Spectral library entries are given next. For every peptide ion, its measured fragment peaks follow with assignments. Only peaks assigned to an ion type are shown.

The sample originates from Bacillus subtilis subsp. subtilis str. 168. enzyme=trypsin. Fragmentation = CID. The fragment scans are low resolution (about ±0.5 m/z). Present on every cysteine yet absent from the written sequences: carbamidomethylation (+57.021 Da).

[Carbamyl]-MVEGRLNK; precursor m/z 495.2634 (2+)
174.98 = 404 <b1>
274.13 = 217 <b2>
408.28 = 885 <y7++>
486.08 = 719 <precursor-H2O++>
570.40 = 125 <y5-NH3>
587.44 = 867 <y5>
588.43 = 192 <y5 iso1>
698.46 = 145 <y6-H2O>
699.45 = 178 <y6-NH3>
700.51 = 90 <y6-NH3 iso1>
716.40 = 1000 <y6>
717.41 = 318 <y6 iso1>
729.38 = 139 <b6>
798.43 = 127 <y7-NH3>
815.48 = 463 <y7>
816.43 = 199 <y7 iso1>
826.44 = 107 <b7-NH3>
843.44 = 301 <b7>
844.55 = 154 <b7 iso1>
Match confidence: 0.90

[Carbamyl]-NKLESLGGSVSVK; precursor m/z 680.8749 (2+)
381.22 = 97 <b3-H2O>
399.27 = 72 <b3>
576.41 = 120 <y6>
593.58 = 118 <y12-H2O++>
602.40 = 210 <y12++>
633.40 = 277 <y7>
671.70 = 1000 <precursor-H2O++>
746.58 = 102 <y8>
833.52 = 273 <y9>
962.57 = 519 <y10>
1075.69 = 374 <y11>
Match confidence: 0.85

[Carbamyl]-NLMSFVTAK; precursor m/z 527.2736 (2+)
158.05 = 47 <b1>
271.10 = 305 <b2>
319.20 = 156 <y3>
385.19 = 67 <b3-NH3>
402.12 = 184 <b3>
418.28 = 78 <y4>
489.24 = 140 <b4>
518.28 = 818 <precursor-H2O++>
565.33 = 197 <y5>
652.39 = 1000 <y6>
735.36 = 162 <b6>
783.41 = 682 <y7>
836.54 = 39 <b7>
896.59 = 233 <y8>
Match confidence: 0.90

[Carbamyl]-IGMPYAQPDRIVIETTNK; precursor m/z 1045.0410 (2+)
463.26 = 378 <y4>
574.43 = 116 <y5-H2O>
592.44 = 257 <y5>
705.50 = 256 <y6>
804.59 = 134 <y7>
873.02 = 573 <y15++>
967.28 = 1000 <y17++>
1073.75 = 332 <y9>
1074.74 = 147 <y9 iso1>
1285.79 = 838 <y11 or b11>
1367.80 = 221 <b12-NH3>
1384.81 = 434 <b12>
1385.84 = 207 <b12 iso1>
1413.87 = 116 <y12>
1480.96 = 185 <b13-NH3>
1497.88 = 399 <b13>
1498.86 = 211 <b13 iso1>
1609.95 = 251 <b14-NH3>
1626.92 = 575 <b14>
1628.03 = 160 <b14 iso1>
1745.10 = 284 <y15>
1746.03 = 241 <y15 iso1>
Match confidence: 0.85